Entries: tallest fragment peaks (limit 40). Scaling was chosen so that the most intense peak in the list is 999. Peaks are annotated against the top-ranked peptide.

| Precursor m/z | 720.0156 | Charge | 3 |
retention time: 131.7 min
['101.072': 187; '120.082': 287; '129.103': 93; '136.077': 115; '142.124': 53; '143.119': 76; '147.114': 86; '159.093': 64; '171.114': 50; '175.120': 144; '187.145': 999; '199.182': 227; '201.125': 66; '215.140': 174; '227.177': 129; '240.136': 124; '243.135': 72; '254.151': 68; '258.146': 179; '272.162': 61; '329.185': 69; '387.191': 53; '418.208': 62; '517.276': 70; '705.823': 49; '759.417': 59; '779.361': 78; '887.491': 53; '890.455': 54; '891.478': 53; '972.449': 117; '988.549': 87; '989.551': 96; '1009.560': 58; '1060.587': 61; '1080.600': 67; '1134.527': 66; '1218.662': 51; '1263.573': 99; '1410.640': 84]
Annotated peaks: Imm-Q at 101.072; Imm-F at 120.082; internal-IG-CO at 143.119; internal-IG at 171.114; y1 at 175.120; a2 at 187.145; internal-SL at 201.125; b2 at 215.140; internal-IGS-H2O at 240.136; internal-LE at 243.135; b3-H2O at 254.151; internal-IGS at 258.146; b3 at 272.162; internal-GSLE at 387.191; y3 at 418.208; y4 at 517.276; y11++ at 705.823; y6 at 759.417; y12++ at 779.361; y7 at 890.455; y16++ at 972.449; y9 at 1134.527; y10 at 1263.573; y11 at 1410.640
Assignment: TIGSLEFFEDEMNKVQDR
Conf.: high, 99%
Modified residues: none
Mass error: +9.3 ppm
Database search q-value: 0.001
From protein: AAA family ATPase (AFG3, Q5AJC2)
Taxon: Candida albicans
Observed mass: 2157.025 Da
Termini: one end was not made by the enzyme
Stretches of unproven order: T1-I2, S4-E6, D10-E11, N13-K14, Q16-D17

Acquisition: The biological source of the sample is Candida albicans. Recorded for this sample: material: isolated mitochondria; extract: FASP trypsin digest. The peptides come from proteins digested with trypsin. Instrument = LTQ Orbitrap Elite; fragmentation = HCD.